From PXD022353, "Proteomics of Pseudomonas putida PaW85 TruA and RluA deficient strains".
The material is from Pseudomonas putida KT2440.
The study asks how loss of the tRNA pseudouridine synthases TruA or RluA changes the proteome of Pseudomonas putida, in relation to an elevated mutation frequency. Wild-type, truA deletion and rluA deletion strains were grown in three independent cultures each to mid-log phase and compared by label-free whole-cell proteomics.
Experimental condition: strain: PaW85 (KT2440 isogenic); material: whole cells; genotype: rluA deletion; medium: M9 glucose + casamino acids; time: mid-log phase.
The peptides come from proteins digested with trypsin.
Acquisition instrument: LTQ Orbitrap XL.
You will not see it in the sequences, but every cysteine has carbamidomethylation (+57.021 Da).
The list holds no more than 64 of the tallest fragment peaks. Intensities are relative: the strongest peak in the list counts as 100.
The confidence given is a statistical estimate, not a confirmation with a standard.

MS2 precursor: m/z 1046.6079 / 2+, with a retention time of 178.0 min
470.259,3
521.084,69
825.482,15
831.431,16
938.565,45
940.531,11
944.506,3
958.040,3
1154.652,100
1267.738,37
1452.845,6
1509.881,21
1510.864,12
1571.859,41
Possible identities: {"VLAGELGGKLPIIAAGGITEGR": "90%"}
Mods: none; Monoisotopic mass: 2091.2052 Da; Precursor mass error: -1.9 ppm; Bonds covered: 8 of 21; Protein match: Dihydroorotate dehydrogenase (quinone) (pyrD, Q88L40); Organism: Pseudomonas putida; Measured neutral mass: 2091.201 Da; Residues the ladder does not order: V1-L2, A3-E5, G8-K9, P11-I12, A14-R22
Peaks accounted for: [(470.259, "b5"), (825.482, "b9"), (831.431, "y9"), (938.565, "b10"), (940.531, "y20++"), (944.506, "y10"), (1154.652, "y12"), (1267.738, "y13"), (1452.845, "y15"), (1509.881, "y16")]